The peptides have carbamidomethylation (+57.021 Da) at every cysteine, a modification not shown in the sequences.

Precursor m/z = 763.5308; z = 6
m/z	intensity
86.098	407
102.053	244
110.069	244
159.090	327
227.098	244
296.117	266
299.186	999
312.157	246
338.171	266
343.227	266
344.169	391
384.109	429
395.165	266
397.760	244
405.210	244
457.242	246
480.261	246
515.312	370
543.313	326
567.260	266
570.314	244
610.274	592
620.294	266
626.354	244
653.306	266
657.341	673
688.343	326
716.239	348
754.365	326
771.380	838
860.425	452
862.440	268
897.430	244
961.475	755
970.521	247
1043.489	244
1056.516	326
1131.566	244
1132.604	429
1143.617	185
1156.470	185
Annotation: 688.34 -> y_5; 860.43 -> y_7 +TA; 299.19 -> b_3 +RAA; 543.31 -> b_5 +PF; 657.34 -> b_6 +N; 771.38 -> b_7 +N; 405.21 -> y_3-NH3; 754.37 -> b_7-NH3; 515.31 -> a_5; 395.17 -> internal HEQ; 86.10 -> Imm-L/I; 110.07 -> Imm-H; 159.09 -> Imm-W
Putative IDs:
  RAAPFNNWMEGAMEDLQDMFIVHSIEEIQSLITAHEQFK	0.60
  something unlisted	0.40
Neutral mass: 4575.141 Da

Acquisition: The sample derives from Homo sapiens. The digesting enzyme was trypsin. Instrument | TripleTOF 5600.